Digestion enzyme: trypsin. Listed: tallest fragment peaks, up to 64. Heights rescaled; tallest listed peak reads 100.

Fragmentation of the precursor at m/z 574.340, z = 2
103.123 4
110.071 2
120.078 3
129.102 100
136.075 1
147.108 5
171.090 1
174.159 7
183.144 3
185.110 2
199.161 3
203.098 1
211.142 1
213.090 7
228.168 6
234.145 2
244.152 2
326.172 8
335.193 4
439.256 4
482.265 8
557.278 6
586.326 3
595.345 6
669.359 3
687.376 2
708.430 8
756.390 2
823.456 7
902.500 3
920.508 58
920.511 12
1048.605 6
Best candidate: VKPDILFTSK
Conf.: 0.99
Molecular formula: C54H90N12O15
Calculated monoisotopic mass: 1146.6649 Da
Explained intensity: 79%
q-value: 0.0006
Peptide ends: one end was not made by the enzyme
Order taken from the database: S9-K10
Fragment matches: {"120.078": "imm F", "129.102": "y1-H2O", "211.142": "b2-NH3", "228.168": "b2", "234.145": "y2", "326.172": "internal PDI", "335.193": "y3", "439.256": "internal PDIL", "482.265": "y4", "586.326": "internal PDILF", "595.345": "y5", "687.376": "internal PDILFT", "708.430": "y6", "823.456": "y7", "902.500": "y8-H2O", "920.508": "y8", "1048.605": "y9"}